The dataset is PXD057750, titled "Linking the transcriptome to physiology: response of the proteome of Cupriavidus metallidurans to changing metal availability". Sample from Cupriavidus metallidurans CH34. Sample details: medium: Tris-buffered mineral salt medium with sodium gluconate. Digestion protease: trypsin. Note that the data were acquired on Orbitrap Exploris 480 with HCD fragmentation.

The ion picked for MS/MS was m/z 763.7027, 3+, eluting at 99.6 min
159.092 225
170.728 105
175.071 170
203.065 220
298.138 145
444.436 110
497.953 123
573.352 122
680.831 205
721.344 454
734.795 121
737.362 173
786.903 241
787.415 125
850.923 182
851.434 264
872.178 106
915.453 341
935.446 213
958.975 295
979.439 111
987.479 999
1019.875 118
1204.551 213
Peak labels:
y6 721.34
y8 +VN(deam) 935.45
y11 +PGD 1204.55
y12(2+) +R 680.83
y13(2+) +I 737.36
y14(2+) +V 786.90
y15(2+) +Q 850.92
y16(2+) +E 915.45
y17(2+) +S 958.98
y18(2+) +G 987.48
b2 +DS 203.07
b3-H2O 298.14
a2 175.07
imm. W 159.09
Plausible peptides:
* DSLGSEQVIRPGDVN(deam)WMTAGR	98%
Modifications: deamidation on N15 | Calculated monoisotopic mass: 2288.0855 Da | Matched intensity: 76% | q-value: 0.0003 | From protein: Pirin family protein (Rmet_0273, Q1LRR7) | Protein positions: 77-97 | Residues whose order the peaks leave open: D1-S2, P11-D13, V14-N15, W16-R21